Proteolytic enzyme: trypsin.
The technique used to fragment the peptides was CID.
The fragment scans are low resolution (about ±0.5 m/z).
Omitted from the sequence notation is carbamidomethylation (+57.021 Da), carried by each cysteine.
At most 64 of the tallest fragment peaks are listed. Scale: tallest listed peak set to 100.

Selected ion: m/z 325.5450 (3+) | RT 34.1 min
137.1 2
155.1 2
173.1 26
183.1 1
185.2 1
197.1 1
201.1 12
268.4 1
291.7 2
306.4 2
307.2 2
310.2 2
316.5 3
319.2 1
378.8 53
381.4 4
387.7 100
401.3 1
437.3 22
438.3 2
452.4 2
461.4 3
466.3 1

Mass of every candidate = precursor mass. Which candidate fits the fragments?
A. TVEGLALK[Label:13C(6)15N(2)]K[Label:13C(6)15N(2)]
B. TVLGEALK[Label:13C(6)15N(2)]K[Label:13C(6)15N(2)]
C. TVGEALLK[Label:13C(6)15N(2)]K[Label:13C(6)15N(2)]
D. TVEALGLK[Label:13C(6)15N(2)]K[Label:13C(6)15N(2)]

TVEALGLK[Label:13C(6)15N(2)]K[Label:13C(6)15N(2)] (D). Tally of matched b and y ions: 5 for A, 5 for B, 5 for C and 7 for D.

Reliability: very high
Fragment assignments:
y1	155.1
a2	173.1
b2 or b4++	201.1
y7-H2O++	378.8
y7++	387.7
y8++	437.3
y4	461.4